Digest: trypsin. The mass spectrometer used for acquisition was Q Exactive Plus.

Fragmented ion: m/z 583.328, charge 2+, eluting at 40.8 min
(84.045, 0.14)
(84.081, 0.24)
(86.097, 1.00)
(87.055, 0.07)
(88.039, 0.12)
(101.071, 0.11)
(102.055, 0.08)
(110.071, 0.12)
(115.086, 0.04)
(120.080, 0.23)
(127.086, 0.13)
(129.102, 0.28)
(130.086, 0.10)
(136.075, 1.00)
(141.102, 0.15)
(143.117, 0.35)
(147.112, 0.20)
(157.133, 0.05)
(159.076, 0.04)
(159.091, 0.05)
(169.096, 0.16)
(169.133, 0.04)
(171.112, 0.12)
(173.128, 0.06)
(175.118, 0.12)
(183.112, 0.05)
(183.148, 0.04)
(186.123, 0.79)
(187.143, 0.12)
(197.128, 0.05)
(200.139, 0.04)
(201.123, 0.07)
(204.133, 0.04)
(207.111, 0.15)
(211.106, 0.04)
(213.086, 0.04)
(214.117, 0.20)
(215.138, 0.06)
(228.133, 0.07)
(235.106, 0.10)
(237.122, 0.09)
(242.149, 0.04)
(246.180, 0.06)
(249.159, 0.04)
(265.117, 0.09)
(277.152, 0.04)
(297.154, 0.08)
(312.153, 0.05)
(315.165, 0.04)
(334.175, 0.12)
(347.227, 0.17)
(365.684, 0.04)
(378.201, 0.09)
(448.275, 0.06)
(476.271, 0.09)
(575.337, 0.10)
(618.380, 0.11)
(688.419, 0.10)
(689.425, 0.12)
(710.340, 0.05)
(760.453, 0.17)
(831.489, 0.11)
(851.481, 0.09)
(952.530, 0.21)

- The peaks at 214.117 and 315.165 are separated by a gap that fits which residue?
  Subtraction gives 101.048, which matches the residue mass of threonine (T) (101.048).

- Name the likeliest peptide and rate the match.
  NVTYLVETVK - 0.99

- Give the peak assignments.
  immonium E-18 (84.045) | immonium K-17 (84.081) | immonium L/I (86.097) | a1 (87.055) | immonium E (102.055) | y1-18 (129.102) | y1-17 (130.086) | immonium Y (136.075) | y1 (147.112) | int VT-28 (173.128) | int VT-18 (183.112) | a2 (186.123) | int VT (201.123) | b2 (214.117) | int TY-28 (237.122) | y2 (246.180) | int YL-28 (249.159) | int TY (265.117) | int YL (277.152) | b3-18 (297.154) | b3 (315.165) | y3 (347.227) | int TYL (378.201) | y4 (476.271) | y5 (575.337) | y6 (688.419) | y7 (851.481) | y8 (952.530)

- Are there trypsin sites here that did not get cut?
  There are none.